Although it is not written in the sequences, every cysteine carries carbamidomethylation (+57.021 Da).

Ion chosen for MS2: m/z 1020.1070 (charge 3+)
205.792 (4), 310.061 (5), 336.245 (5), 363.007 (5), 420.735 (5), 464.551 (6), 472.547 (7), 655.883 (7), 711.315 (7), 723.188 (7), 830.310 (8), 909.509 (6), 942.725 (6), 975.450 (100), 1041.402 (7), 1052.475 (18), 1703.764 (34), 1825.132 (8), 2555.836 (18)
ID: TSSGSSSSSSTPSSQPSSQGGSQPGSQAGSSER, probability 0.60
Precursor neutral mass: 3057.299 Da
Fragment annotation: y(10) at 975.45 | y(18) at 1703.76

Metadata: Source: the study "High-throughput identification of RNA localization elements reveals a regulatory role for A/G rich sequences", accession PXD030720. The material is from Mus musculus. Digestion was done with trypsin. These spectra were measured on Q Exactive HF. The peak lists were processed by MaxQuant, which moves fragments of known charge to their 1+ m/z.